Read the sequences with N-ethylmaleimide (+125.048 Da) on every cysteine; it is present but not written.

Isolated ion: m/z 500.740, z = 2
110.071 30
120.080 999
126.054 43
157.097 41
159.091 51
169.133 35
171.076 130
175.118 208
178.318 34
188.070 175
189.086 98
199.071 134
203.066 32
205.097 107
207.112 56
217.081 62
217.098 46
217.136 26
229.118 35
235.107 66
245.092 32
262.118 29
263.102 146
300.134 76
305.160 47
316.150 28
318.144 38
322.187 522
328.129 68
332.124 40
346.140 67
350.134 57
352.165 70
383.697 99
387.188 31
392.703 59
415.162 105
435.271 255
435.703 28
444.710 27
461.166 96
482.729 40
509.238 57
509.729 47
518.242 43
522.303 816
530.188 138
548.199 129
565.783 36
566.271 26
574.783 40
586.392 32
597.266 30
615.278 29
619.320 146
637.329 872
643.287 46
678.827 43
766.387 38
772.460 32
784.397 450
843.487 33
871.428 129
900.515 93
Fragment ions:
175.118,y1 +R
322.187,y2 +F
435.271,y3 +I
522.303,y4 +S
637.329,y5 +D
784.397,y6 +F
392.703,y6++
871.428,y7 +S
217.081,b2 +ES
305.160,y2-NH3
619.320,y5-H2O
766.387,y6-H2O
383.697,y6-H2O++
199.071,b2-H2O
346.140,b3-H2O
461.166,b4-H2O
548.199,b5-H2O
189.086,a2
203.066,internal-DS
207.112,internal-SF-CO
217.098,internal-SF-H2O
235.107,internal-SF
263.102,internal-FD
316.150,internal-DSI
332.124,internal-SFD-H2O
350.134,internal-SFD
120.080,imm F
Sequences that fit: {"ESFDSIFR": 0.99}
Elemental formula: C45H65N11O15
Theoretical neutral mass: 999.4662 Da
Explained intensity: 74%
Precursor neutral mass: 999.465 Da

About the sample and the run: The study's record names Yarrowia lipolytica and Rhodotorula toruloides. Recorded for this sample: strain: IFO0880; material: cells; method: label-free data-dependent acquisition, Orbitrap Fusion Lumos. For digestion, trypsin was used. Precursors were fragmented using HCD.